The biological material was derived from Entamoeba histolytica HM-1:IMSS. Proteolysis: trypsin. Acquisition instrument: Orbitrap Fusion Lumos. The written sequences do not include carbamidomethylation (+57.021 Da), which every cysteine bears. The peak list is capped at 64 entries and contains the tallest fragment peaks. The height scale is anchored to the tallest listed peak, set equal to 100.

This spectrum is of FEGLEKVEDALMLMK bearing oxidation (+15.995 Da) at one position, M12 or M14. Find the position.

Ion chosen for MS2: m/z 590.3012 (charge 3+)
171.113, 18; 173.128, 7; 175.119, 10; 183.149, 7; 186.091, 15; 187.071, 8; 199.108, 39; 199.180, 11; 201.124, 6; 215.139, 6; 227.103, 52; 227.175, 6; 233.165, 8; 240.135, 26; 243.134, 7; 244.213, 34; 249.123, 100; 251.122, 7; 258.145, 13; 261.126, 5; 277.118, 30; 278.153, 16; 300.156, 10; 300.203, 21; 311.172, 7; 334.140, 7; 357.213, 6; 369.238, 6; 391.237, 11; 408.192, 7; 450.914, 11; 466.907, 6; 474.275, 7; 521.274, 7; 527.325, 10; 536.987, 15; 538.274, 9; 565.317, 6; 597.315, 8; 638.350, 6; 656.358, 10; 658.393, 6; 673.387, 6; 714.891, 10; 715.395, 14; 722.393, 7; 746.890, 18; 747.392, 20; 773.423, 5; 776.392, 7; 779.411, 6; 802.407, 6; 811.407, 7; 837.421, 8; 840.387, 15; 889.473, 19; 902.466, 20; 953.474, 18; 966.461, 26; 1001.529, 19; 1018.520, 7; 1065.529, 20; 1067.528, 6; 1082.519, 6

y2 at 278.153 and y3 at 391.237: consistent with M12, not with M14. The modification is assigned to M12: FEGLEKVEDALM(ox)LMK.

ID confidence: confident, 98%
Labelled peaks: 249.123 (a2), 261.126 (y2-NH3), 277.118 (b2), 278.153 (y2), 300.156 (internal EGL), 334.140 (b3), 357.213 (internal EKV), 391.237 (y3), 474.275 (y4-CH4SO), 538.274 (y4), 565.317 (y10-CH4SO^2), 597.315 (y10^2), 658.393 (y6-CH4SO), 714.891 (y13-CH4SO^2), 715.395 (y13-CH4SO^2 13C), 722.393 (y6), 746.890 (y13^2), 747.392 (y13^2 13C), 773.423 (y7-CH4SO), 779.411 (y14-CH4SO^2), 802.407 (y14-H2O^2), 811.407 (y14^2), 837.421 (y7), 902.466 (y8-CH4SO), 966.461 (y8), 1001.529 (y9-CH4SO), 1065.529 (y9)